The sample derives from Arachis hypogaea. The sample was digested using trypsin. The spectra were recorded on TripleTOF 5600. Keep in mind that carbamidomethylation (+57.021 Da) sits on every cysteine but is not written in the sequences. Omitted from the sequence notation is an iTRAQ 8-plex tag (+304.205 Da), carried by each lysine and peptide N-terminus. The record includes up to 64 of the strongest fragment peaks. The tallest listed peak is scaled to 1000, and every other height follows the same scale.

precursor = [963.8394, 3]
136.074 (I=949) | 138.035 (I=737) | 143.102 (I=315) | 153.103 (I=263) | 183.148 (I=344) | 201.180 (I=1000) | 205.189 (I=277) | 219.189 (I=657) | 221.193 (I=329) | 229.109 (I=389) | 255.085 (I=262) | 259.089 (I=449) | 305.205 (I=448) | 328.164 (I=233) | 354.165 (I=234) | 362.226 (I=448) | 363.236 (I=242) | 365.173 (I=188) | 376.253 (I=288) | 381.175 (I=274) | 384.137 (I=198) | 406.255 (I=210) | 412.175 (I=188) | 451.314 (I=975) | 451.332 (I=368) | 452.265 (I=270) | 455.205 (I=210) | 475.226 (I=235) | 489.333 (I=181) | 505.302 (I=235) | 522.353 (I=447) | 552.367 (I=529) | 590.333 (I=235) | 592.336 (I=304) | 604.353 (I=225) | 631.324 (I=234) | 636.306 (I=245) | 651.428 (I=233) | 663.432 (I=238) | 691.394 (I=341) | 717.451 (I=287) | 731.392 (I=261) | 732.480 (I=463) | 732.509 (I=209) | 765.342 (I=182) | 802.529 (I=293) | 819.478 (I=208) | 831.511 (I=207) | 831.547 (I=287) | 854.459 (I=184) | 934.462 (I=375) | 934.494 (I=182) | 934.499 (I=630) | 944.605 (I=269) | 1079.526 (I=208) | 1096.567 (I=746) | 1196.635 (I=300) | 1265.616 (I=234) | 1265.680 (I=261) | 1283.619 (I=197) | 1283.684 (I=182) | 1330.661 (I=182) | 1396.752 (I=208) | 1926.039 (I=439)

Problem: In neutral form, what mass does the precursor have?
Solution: Evaluating 3 × (m/z − 1.00728) gives 2888.496 Da.

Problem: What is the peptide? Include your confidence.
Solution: TWVQDYVSLYYASDNEVTK
Match confidence: 99%

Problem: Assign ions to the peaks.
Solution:
y_1 451.314
imm. Y 136.074
y_7 1096.567
y_2 552.367
b_3 691.394
b_2 592.336
b_7 1196.635
b_8-18 1265.616
y_3 651.428
b_1 406.255
b_4 819.478
b_6-18 1079.526
b_9 1396.752
b_5 934.494
y_9 1330.661

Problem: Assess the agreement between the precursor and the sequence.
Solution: Taking 963.8304 as the calculated m/z, the error equals +9.3 ppm.